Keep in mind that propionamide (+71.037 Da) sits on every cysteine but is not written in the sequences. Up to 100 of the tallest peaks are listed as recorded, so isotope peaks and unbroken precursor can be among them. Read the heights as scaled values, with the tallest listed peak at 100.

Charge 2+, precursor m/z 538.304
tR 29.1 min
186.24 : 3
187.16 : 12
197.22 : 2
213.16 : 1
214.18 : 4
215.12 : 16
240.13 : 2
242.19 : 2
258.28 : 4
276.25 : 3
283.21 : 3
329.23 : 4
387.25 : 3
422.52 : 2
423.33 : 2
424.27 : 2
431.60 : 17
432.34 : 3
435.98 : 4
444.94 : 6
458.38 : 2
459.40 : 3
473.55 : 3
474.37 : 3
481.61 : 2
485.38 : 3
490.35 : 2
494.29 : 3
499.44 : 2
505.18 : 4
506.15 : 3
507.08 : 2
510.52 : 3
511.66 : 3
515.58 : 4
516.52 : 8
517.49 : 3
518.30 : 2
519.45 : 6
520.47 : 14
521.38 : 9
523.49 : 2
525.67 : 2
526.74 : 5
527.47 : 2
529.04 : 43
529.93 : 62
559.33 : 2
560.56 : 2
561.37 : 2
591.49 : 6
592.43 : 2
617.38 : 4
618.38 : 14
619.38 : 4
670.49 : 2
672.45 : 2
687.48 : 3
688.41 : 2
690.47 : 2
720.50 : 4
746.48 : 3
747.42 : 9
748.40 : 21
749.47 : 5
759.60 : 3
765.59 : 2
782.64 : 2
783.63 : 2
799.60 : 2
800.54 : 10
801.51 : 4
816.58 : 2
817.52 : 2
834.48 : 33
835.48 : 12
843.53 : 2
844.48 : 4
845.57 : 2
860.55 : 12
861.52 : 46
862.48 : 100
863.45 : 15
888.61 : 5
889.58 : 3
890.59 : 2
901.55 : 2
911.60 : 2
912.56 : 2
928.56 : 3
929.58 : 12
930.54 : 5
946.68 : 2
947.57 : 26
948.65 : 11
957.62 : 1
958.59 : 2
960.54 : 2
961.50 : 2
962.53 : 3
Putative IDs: {"KINETTIEK": "99%"}
Elemental formula: C46H82N12O17 | Theoretical neutral mass: 1074.5921 Da | Explained intensity: 26% | Bond coverage: 8 of 8 | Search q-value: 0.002 | Precursor neutral mass: 1074.593 Da | Order taken from the database: none
Assignments: [(214.18, "a2"), (258.28, "y2-H2O"), (276.25, "y2"), (485.38, "b4"), (490.35, "y4"), (529.04, "precursor-H2O++"), (591.49, "y5"), (592.43, "y5 isotope"), (687.48, "b6"), (688.41, "b6 isotope"), (720.50, "y6"), (800.54, "b7"), (801.51, "b7 isotope"), (834.48, "y7"), (835.48, "y7 isotope"), (911.60, "b8-H2O"), (912.56, "b8-NH3"), (929.58, "b8"), (947.57, "y8"), (948.65, "y8 isotope")]

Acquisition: Sample: Clostridioides difficile 630. Experimental condition: strain: 630Δerm; material: cells; extract: cytosolic protein fraction; medium: brain heart infusion (BHI) complex medium; time: late exponential phase; internal standard: 15N-labelled cells grown on 15N-CDCM. Enzymatic digestion was performed using trypsin. For these measurements the instrument was LTQ Orbitrap Velos and fragmentation was done by CID. Fragment tolerance: 0.5 m/z.